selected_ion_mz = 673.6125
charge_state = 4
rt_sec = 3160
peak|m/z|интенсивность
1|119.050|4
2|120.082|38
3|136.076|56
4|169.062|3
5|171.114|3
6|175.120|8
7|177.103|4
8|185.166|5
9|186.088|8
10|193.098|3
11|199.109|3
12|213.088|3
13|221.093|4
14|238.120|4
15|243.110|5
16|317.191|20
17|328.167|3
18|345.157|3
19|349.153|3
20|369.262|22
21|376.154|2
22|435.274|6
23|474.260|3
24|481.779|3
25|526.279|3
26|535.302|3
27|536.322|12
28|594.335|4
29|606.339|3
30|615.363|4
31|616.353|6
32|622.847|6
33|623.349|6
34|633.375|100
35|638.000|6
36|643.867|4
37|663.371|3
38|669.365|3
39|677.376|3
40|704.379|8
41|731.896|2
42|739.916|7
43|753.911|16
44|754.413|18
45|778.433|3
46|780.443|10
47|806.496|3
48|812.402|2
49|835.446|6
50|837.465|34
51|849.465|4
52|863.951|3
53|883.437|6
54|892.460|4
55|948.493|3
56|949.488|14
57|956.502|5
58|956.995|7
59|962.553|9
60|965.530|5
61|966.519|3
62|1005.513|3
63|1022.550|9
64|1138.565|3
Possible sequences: {"VIRPKPDYFAVGYYGQGFPTFLR": "99%"}
Monoisotopic mass: 2690.4009 Da | Precursor mass error: +7.4 ppm | Intensity explained: 80% | Organism: Homo sapiens | Neutral mass: 2690.421 Da
Assigned peaks: imm F = 120.082, imm Y = 136.076, internal AV = 171.114, y1+ = 175.120, a2+ = 185.166, internal GQ = 186.088, internal GY-CO = 193.098, internal PT = 199.109, internal PD = 213.088, internal GY = 221.093, internal GQG = 243.110, y5++ = 317.191, internal YGQ = 349.153, b3+ = 369.262, internal PDY = 376.154, y3+ = 435.274, y8-H2O++ = 474.260, y4+ = 536.322, b10++ = 594.335, y5-H2O+ = 615.363, y5-NH3+ = 616.353, y5+ = 633.375, b17+++ = 638.000, b11++ = 643.867, b12-H2O++ = 663.371, b13++ = 753.911, b13++ isotope = 754.413, y6+ = 780.443, b7+ = 806.496, b14++ = 835.446, y7+ = 837.465, b15++ = 863.951, y8-NH3+ = 948.493, b17++ = 956.502, b17++ isotope = 956.995, y8+ = 965.530, y9-NH3+ = 1005.513, y9+ = 1022.550

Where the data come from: The sample material stems from Homo sapiens. Enzyme: trypsin. Peptides were fragmented with HCD.